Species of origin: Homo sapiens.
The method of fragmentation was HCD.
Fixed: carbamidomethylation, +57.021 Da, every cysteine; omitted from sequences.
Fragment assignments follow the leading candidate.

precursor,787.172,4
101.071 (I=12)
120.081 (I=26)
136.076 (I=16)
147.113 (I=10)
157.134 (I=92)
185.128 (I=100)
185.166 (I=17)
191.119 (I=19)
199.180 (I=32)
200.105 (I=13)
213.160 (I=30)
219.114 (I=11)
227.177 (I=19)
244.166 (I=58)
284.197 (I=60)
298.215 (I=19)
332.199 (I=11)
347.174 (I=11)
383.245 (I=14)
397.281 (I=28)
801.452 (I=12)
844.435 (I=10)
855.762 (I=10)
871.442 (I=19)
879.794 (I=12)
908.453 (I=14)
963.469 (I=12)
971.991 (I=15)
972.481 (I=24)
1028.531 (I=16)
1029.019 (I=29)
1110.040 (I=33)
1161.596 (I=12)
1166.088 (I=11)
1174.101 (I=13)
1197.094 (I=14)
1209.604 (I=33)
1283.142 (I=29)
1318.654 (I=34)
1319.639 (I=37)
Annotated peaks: y16^2+ at 971.991, y17^2+ +L at 1028.531, y18^2+ +Y at 1110.040, y19^2+ +Q at 1174.101, y20^2+ +A at 1209.604, y21^2+ +F at 1283.142, y21^3+ at 855.762, y22^2+ +A at 1318.654, b2 +AL at 185.128, b3 +V at 284.197, b4 +L at 397.281, y16-NH3^2+ at 963.469, a2 at 157.134, int LV-CO at 185.166, int AF-CO at 191.119, int LI-CO at 199.180, int AQ at 200.105, int LV at 213.160, int AF at 219.114, int LI at 227.177, int LIA at 298.215, int IAF at 332.199, int FAQ at 347.174, immonium Q at 101.071, immonium F at 120.081, immonium Y at 136.076
Call: ALVLIAFAQYLQQCPFEDHVKLVNEVT
Assignment confidence: 90%
Other possibilities: none close
Molecular formula: C145H225N35O41S
Theoretical neutral mass: 3144.6318 Da
Matched intensity: 72%
Cleavages seen: 10 of 26
Species: Homo sapiens